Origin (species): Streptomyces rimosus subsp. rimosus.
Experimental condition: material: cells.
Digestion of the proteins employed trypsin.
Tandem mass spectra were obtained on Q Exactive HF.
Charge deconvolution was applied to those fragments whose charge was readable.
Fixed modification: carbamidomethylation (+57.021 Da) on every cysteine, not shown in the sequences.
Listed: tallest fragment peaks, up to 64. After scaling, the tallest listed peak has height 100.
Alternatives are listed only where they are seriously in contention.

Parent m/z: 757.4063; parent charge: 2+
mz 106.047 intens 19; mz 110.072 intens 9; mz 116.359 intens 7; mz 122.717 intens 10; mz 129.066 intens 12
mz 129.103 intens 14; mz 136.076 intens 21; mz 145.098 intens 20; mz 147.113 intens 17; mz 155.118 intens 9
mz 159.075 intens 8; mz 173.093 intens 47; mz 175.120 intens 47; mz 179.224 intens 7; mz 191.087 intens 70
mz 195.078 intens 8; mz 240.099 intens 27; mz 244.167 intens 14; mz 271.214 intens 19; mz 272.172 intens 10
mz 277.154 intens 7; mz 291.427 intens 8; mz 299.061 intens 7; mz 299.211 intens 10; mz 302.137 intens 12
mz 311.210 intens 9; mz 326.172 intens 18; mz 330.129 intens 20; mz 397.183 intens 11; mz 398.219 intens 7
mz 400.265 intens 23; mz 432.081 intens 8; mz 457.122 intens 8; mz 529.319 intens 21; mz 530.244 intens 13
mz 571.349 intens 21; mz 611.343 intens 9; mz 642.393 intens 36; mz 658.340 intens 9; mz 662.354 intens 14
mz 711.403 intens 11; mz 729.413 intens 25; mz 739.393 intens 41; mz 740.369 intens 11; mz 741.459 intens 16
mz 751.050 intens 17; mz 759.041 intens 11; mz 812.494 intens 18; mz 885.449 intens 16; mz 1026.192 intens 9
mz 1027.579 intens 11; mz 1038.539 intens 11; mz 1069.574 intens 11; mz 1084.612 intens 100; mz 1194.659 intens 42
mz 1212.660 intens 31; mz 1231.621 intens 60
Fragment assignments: [(147.113, "y(1)"), (244.167, "y(2)"), (400.265, "y(3)"), (529.319, "y(4)"), (642.393, "y(5)"), (741.459, "y(6)"), (812.494, "y(7)"), (1027.579, "y(10)"), (1084.612, "y(11)"), (1212.660, "y(12)"), (173.093, "b(2)"), (302.137, "b(3)"), (129.103, "y(1)-H2O"), (1194.659, "y(12)-H2O"), (662.354, "y(13)-H2O 2+"), (145.098, "a(2)")]
Peptide: TAEQGGGTAVLERPK
How sure: 90%
Competing matches: none
Calculated monoisotopic mass: 1512.7896 Da; Mass error: +5.6 ppm; Bond coverage: 11 of 14; Species: Streptomyces rimosus; Residues whose order the peaks leave open: T1-A2, G6-T8